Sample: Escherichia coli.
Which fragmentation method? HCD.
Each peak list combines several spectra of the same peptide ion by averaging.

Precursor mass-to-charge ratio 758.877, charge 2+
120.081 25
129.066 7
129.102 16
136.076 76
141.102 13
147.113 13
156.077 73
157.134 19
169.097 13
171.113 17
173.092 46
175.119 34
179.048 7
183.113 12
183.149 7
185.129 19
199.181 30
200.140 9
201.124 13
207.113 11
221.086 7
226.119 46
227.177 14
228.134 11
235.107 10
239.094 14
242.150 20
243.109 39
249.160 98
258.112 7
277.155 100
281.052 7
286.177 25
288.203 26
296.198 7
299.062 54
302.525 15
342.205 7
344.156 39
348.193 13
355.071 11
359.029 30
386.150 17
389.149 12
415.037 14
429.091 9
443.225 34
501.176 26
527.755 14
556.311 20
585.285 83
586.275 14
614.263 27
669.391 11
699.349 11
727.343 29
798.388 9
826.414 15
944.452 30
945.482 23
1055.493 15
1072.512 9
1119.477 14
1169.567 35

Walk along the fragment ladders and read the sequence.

Precursor record: m/z 758.877 | charge 2+ | neutral mass 1515.739 Da.

y series from the C-terminal end, starting value H2O + H+ (19.018):
y1 156.077: +137.059 = H
y2 243.109: +87.032 = S
y3 344.156: +101.047 = T
y4 443.225: +99.069 = V
y5 556.311: +113.086 = L/I
y6 669.391: +113.080 = L/I
y? 944.452: +275.061 = a gap (residues unknown)
y? 1072.512: +128.060 = Q
y? 1169.567: +97.055 = P
Step from the final y ion to the whole peptide (MH+): 347.18 = a gap (residues unknown)

b series from the N-terminal end, starting value H+ (1.007):
b2 277.155: +276.148 = a gap (could be L/I + Y, in either order)
b3 348.193: +71.038 = A

Putting the steps together: [276.148 Da]APQ[275.061 Da]LLVTSH. This is not a full sequence. L is written for L/I.

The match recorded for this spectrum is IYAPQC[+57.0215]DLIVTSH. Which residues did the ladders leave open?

276.148 Da is IY, whose residues add up to 276.147.
275.061 Da is C[+57.0215]D, whose residues add up to 275.058.
The whole peptide comes to 1515.739 Da, against 1515.739 measured.

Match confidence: 99%
Fragment matches: 136.076 = immonium Y, 141.102 = int(AP-CO), 156.077 = y1, 169.097 = int(AP), 183.113 = int(VT-H2O), 199.181 = int(LI-CO), 201.124 = int(VT), 207.113 = int(YA-CO), 226.119 = int(PQ), 227.177 = int(LI), 235.107 = int(YA), 243.109 = y2, 249.160 = a2, 277.155 = b2, 342.205 = int(DLI), 344.156 = y3, 348.193 = b3, 386.150 = int(PQC[+57.0215]), 389.149 = int(C[+57.0215]DL), 443.225 = y4, 501.176 = int(PQC[+57.0215]D), 527.755 = y9-H2O++, 556.311 = y5, 585.285 = y10++, 614.263 = int(PQC[+57.0215]DL), 669.391 = y6, 727.343 = int(PQC[+57.0215]DLI), 944.452 = y8, 1055.493 = y9-NH3, 1072.512 = y9, 1169.567 = y10